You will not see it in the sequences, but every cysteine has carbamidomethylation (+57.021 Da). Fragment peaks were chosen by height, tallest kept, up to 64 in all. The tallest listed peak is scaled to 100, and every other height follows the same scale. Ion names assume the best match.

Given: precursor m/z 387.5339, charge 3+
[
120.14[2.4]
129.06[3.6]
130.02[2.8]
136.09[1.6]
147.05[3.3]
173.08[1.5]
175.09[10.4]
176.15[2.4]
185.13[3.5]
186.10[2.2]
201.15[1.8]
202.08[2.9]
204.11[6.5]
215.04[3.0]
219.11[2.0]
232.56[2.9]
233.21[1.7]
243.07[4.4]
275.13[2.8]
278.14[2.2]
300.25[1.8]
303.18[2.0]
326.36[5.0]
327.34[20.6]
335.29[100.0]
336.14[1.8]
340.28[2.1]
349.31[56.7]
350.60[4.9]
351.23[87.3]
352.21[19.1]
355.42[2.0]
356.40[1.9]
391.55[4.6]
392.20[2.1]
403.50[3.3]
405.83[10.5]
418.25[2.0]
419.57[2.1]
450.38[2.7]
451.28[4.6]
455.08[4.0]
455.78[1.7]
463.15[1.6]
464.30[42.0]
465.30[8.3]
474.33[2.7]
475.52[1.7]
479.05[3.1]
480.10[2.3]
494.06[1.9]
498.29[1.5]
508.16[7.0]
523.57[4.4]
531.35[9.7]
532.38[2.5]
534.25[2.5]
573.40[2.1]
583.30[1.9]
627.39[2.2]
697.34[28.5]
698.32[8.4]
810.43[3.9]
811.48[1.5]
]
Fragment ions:
y3 351.23
b8^2 349.31
y4 464.30
b8 697.34
b9^2 405.83
b8 iso1 698.32
y4 iso1 465.30
y2 204.11
b6 451.28
b9 810.43
y1 147.05
b7 534.25
immonium F 120.14
y5 627.39
b9 iso1 811.48
Peptide candidates:
  GGHAGAT[Dehydrated]YIFGK 90%
Explained intensity: 49%
Backbone bonds with an ion: 6 of 11
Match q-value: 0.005
Stretches of unproven order: G1-A6

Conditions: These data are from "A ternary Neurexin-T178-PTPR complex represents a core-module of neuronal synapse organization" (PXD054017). The study's record names Mus musculus and Rattus norvegicus. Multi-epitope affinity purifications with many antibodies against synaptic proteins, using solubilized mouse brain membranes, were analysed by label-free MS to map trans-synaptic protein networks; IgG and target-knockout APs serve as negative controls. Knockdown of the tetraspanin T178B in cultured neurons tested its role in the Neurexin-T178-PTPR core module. Experimental condition: material: brain membrane fraction; treatment: affinity purification with anti-NRX1-3; method: Orbitrap Elite, CID top10. Digestion protease: trypsin. MS/MS fragmentation: CID. Low-resolution MS/MS; allow 0.5 m/z on fragment masses.